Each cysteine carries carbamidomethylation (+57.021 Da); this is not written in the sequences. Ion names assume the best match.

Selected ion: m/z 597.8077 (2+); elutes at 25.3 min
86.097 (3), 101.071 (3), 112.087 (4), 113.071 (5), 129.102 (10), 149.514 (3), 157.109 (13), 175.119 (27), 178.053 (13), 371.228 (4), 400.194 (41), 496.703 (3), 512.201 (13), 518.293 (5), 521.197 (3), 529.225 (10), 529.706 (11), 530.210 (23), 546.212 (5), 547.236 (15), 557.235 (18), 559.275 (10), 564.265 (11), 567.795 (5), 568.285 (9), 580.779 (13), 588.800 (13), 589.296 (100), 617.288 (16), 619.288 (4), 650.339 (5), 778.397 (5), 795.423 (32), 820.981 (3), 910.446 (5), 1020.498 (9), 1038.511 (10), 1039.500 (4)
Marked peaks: 589.296 [precursor-NH3++], 400.194 [b3], 795.423 [y6], 175.119 [y1], 588.800 [precursor-H2O++], 157.109 [y1-H2O], 1038.511 [y8], 1020.498 [b8], 650.339 [b5], 910.446 [y7], 778.397 [b6], 112.087 [imm. R-NH3], 86.097 [imm. L/I], 101.071 [imm. Q]
Rank 1: RQDLHQQNR, very high, 99%
PTMs: none
Formula: C47H79N21O16
Precursor mass error: -0.4 ppm
Share of listed intensity explained: 56%
Bonds covered: 6 of 8
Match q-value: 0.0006
Observed mass: 1193.601 Da
Order not shown by the fragments: L4-H5, Q7-N8

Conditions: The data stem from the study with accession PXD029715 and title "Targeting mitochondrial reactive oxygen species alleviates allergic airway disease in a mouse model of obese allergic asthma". The study's record names Bos taurus and Mus musculus. Recorded for this sample: material: lung tissue; extract: DCP-Bio1 pull-down of cysteine-sulfenylated proteins. Protease used: trypsin. For these measurements the instrument was Q Exactive Plus.